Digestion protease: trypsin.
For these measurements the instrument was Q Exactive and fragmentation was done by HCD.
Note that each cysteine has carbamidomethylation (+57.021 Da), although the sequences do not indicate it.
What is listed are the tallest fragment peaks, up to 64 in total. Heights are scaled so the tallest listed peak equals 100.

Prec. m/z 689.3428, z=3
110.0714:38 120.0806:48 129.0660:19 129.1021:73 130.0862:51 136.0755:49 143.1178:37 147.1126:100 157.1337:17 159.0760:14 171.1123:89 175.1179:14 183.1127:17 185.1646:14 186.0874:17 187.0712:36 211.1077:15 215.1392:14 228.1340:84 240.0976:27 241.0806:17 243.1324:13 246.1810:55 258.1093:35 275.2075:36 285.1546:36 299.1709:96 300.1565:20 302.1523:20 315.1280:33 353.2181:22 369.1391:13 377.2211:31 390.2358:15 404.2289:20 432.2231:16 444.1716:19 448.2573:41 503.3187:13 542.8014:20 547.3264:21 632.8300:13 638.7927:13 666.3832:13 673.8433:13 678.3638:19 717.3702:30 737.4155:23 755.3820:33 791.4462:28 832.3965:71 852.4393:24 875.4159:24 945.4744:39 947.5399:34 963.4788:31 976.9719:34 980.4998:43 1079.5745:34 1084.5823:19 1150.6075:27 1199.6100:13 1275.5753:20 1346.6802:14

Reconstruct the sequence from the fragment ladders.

The 3+ precursor at m/z 689.3428 corresponds to a neutral mass of 2065.007 Da.

The y series goes from the C-terminus, and its starting value is water plus a proton (19.018):
y1 147.1126: +128.0948 = K
y2 246.1810: +99.0684 = V
y3 377.2211: +131.0401 = M
y4 448.2573: +71.0362 = A
y5 547.3264: +99.0691 = V
y6 678.3638: +131.0374 = M
y7 791.4462: +113.0824 = L/I
y? 947.5399: +156.0937 = maybe R, or G + V; order not shown
y? 1084.5823: +137.0424 = H
y? 1199.6100: +115.0277 = D
y? 1346.6802: +147.0702 = F
Whole peptide (MH+) minus the last y ion: 719.33 = residues not identified by this step

b ions in order from the N-terminus, measured from a proton (1.007):
b2 171.1123: +170.1050 = maybe A + V, or G + L/I; order not shown
b3 300.1565: +129.0442 = E
b? 1275.5753: +975.4188 = residues not identified by this step

From b 300.1565, y 1346.6802 and the neutral mass: 420.18 = residues not identified by this step

The steps fix <gap 170.1050>E<gap 420.18>FDH<gap 156.0937>LMVAMVK, where a mass stands for residues that they leave open. Read L as L or I.

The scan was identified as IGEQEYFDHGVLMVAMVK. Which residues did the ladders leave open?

170.1050 Da is IG, whose residues add up to 170.106.
420.18 Da is QEY, whose residues add up to 420.164.
156.0937 Da is GV, whose residues add up to 156.090.
Peptide mass: 2065.001 Da (calculated).

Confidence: 99%
Fragment matches: immonium H 110.07; immonium F 120.08; y1-H2O 129.10; y1-NH3 130.09; immonium Y 136.08; a2 143.12; y1 147.11; internal GE-CO 159.08; b2 171.11; internal GE 187.07; internal EQ-H2O 240.10; y2 246.18; internal EQ 258.11; b3 300.16; internal MVA 302.15; internal GEQ 315.13; y3 377.22; internal GEQE 444.17; y4 448.26; y10++ 542.80; y5 547.33; y12++ 673.84; y6 678.36; y13++ 755.38; y7 791.45; y15-NH3++ 875.42; y9 947.54; y17++ 976.97; y10 1084.58; y11 1199.61; b11 1275.58; y12 1346.68